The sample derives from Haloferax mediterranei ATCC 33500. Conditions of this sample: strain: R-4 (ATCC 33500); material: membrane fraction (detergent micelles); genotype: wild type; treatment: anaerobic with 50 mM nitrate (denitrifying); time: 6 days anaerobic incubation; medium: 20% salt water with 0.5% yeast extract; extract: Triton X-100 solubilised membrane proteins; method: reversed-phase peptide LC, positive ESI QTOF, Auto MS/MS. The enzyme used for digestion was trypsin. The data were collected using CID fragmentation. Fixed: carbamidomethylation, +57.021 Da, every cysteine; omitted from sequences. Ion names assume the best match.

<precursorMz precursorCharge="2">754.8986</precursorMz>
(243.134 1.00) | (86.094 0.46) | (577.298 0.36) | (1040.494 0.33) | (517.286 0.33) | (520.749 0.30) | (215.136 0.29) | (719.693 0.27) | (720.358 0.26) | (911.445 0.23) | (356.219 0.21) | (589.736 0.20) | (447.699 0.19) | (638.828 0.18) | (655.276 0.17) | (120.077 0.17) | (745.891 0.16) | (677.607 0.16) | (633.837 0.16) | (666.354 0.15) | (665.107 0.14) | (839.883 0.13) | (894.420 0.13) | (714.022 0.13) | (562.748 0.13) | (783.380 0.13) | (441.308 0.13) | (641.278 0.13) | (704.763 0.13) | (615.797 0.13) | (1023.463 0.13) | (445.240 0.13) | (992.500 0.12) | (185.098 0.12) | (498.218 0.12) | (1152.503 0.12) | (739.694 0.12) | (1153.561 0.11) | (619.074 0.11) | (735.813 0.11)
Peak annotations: 517.286 = y4, 783.380 = y6 +EH, 911.445 = y7 +Q, 1040.494 = y8 +E, 520.749 = y8++, 1153.561 = y9 +L, 577.298 = y9++, 633.837 = y10++ +I, 243.134 = b2 +LE, 356.219 = b3 +I, 992.500 = b8, 894.420 = y7-NH3, 1023.463 = y8-NH3, 215.136 = a2, 745.891 = prec-H2O++, 86.094 = immonium L/I
Top candidate: LEILEQEHGVWR
ID confidence: 99%
Chemical formula: C68H105N19O20 | Calculated monoisotopic mass: 1507.7783 Da | Error: +2.9 ppm | Protein: Succinate dehydrogenase (sdhB, I3R8D6) | Protein's organism: Haloferax mediterranei | Observed mass: 1507.783 Da